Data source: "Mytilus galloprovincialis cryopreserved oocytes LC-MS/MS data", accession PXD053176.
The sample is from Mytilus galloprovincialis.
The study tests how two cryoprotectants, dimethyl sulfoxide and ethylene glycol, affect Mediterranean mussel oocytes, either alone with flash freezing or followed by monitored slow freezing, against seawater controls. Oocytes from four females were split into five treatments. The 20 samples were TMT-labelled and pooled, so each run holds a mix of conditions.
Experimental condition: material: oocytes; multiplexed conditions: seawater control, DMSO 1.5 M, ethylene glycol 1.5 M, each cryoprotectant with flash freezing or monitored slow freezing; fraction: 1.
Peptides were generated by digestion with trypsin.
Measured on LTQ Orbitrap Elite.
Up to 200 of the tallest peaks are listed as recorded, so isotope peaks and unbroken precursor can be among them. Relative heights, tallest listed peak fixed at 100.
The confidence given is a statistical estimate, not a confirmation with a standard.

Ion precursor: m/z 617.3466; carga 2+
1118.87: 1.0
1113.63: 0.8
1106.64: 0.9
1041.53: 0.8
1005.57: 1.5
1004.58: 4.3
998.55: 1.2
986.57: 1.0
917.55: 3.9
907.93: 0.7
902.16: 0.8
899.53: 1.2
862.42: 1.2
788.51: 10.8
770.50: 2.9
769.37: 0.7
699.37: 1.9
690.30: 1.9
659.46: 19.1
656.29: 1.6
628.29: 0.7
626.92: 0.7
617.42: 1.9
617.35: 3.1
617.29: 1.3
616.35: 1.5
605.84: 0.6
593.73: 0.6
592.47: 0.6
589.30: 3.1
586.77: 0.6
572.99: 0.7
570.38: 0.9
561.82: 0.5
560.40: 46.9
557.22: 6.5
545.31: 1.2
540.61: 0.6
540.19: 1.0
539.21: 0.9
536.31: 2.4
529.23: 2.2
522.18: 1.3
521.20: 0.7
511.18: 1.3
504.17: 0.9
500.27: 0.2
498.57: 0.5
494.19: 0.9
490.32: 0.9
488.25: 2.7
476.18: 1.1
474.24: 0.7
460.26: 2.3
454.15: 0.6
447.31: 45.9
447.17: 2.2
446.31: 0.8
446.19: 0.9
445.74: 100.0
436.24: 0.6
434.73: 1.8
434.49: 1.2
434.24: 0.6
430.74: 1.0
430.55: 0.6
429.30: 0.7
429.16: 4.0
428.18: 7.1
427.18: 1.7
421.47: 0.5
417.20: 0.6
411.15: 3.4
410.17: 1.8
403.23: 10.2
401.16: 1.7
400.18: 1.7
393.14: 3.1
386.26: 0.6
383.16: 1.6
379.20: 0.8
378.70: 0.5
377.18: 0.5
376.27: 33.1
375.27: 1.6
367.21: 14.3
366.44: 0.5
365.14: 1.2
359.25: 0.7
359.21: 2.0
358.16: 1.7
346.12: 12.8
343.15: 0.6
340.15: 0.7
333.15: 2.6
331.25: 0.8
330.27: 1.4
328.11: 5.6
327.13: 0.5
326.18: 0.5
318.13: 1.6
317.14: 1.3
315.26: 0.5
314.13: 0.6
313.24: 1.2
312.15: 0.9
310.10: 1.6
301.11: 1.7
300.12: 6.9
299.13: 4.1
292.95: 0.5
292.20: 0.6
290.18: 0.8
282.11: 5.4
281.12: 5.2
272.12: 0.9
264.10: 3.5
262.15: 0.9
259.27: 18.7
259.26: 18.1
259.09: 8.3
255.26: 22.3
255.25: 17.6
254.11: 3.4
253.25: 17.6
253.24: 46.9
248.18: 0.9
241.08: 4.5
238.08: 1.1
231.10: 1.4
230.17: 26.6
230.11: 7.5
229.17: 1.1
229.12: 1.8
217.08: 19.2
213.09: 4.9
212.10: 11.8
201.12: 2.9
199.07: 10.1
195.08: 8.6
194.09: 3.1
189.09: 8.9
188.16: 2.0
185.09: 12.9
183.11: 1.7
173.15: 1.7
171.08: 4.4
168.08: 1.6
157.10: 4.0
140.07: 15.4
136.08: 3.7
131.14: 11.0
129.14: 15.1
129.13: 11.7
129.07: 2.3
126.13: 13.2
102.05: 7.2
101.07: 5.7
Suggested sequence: QTSEEVLAK[+229.1629]
How sure: high
Mods: a TMT 6/10/11-plex tag on K9
Precursor mass error: -2.3 ppm
Share of listed intensity explained: 40%
Bond coverage: 7 of 8
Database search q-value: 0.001
Protein: Mitochondrial carrier (MGAL_10B090747, A0A8B6CZS1)
Organism: Mytilus galloprovincialis
Labelled peaks: 101.07 a(1), 102.05 imm E, 126.13 tag reporter, 129.13 tag reporter, 129.14 tag reporter, 131.14 tag reporter, 212.10 b(2)-H2O, 213.09 b(2)-NH3, 230.11 b(2), 230.17 tag ion, 299.13 b(3)-H2O, 300.12 b(3)-NH3, 317.14 b(3), 318.13 int. TSE, 328.11 int. SEE-H2O, 340.15 int. EEV-H2O, 346.12 int. SEE, 358.16 int. EEV, 359.25 y(1)-NH3, 376.27 y(1), 428.18 b(4)-H2O, 429.16 b(4)-NH3, 429.30 y(2)-H2O, 446.19 b(4), 447.17 int. TSEE, 447.31 y(2), 557.22 b(5)-H2O, 560.40 y(3), 656.29 b(6)-H2O, 659.46 y(4), 769.37 b(7)-H2O, 770.50 y(5)-H2O, 788.51 y(5), 899.53 y(6)-H2O, 917.55 y(6), 986.57 y(7)-H2O, 1004.58 y(7)